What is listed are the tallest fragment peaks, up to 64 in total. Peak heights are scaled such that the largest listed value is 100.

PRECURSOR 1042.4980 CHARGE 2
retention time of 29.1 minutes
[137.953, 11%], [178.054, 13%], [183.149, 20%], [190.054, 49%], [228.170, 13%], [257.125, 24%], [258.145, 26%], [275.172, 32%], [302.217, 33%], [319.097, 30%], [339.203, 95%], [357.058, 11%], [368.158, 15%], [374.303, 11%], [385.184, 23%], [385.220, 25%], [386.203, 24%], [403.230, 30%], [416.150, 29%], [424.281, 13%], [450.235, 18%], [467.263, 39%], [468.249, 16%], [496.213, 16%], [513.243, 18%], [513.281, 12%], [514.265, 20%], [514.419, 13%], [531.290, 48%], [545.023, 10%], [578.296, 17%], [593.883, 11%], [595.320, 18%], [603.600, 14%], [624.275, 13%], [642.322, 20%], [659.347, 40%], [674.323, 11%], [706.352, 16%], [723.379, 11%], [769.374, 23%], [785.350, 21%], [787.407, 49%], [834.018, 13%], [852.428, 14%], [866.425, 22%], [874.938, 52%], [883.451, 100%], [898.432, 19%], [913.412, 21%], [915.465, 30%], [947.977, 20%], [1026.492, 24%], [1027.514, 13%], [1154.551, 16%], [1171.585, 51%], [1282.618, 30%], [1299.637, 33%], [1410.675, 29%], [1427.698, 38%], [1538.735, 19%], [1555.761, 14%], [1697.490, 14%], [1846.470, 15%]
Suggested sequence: [+42.0106]-M[+15.9949]EPLQQQQQQQQQQQK
Assignment confidence: 99%
Precursor mass error: +3.0 ppm
Intensity explained: 75%
Order not fixed by the main ion series: Q15-K16
Matched peaks: 883.451 y14(2+), 339.203 PLQ internal, 874.938 y14-17(2+), 1171.585 y9, 787.407 y6, 190.054 b1, 531.290 y4, 659.347 y5, 467.263 PLQQ internal, 1427.698 y11, 1299.637 y10, 275.172 y2, 915.465 y7, 403.230 y3, 1282.618 y10-17, 319.097 b2, 416.150 b3, 1410.675 y11-17, 258.145 y2-17, 385.220 y3-18, 1026.492 y8-17, 257.125 QQ internal, 386.203 y3-17, 385.184 QQQ internal, 785.350 b6, 913.412 b7, 514.265 y4-17, 947.977 y15(2+), 642.322 y5-17, 898.432 y7-17, 1538.735 y12-17, 595.320 PLQQQ internal, 513.243 QQQQ internal, 468.249 EPLQ internal, 1154.551 y9-17, 1555.761 y12, 513.281 y4-18, 723.379 PLQQQQ internal

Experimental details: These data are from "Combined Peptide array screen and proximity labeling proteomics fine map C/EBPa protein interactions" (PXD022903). Biological source: Homo sapiens. Experimental condition: strain: NB4; material: cells; extract: neutravidin pulldown of biotinylated proteins; method: BioID, label-free DDA, Q Exactive HF-X. The digest was prepared with trypsin. MS2 fragmentation method: HCD.